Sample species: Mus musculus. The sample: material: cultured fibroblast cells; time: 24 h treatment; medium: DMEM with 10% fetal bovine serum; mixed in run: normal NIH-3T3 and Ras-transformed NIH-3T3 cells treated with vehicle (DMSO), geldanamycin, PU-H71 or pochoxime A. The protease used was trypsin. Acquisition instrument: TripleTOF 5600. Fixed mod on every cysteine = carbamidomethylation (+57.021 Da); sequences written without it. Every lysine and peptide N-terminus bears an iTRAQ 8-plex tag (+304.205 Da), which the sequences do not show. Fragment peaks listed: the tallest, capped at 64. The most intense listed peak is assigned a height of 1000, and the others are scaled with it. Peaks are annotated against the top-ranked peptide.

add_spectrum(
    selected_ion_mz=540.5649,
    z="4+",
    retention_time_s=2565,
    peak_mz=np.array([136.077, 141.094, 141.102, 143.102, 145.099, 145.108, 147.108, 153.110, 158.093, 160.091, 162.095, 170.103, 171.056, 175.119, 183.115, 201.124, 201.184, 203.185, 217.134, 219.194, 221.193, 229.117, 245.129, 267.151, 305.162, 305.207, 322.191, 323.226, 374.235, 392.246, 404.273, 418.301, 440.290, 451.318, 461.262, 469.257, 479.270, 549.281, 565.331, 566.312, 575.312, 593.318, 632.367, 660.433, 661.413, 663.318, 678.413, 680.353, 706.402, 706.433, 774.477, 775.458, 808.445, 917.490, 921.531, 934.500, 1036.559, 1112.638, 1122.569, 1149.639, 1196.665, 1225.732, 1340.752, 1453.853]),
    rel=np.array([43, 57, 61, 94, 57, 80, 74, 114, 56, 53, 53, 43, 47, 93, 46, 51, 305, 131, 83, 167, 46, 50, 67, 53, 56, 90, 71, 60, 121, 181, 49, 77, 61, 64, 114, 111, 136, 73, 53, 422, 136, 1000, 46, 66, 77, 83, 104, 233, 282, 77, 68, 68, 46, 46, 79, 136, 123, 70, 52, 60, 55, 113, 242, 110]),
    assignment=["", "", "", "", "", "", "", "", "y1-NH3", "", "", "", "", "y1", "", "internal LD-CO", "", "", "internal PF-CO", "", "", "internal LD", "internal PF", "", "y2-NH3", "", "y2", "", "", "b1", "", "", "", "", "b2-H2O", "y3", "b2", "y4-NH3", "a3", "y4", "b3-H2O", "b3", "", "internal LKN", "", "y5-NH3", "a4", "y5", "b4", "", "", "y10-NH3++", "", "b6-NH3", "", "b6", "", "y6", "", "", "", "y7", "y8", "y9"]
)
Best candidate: SSNLLDLKNPFFR
Match probability: 99%
Elemental formula: C85[13C]14H159N25[15N]2O26 | Mass error: -2.5 ppm | Cleavages seen: 12 of 12 | Source protein: Histone-arginine methyltransferase CARM1 (Carm1, Q9WVG6) | Residues: 464-476 | Precursor neutral mass: 2158.230 Da | Order taken from the database: none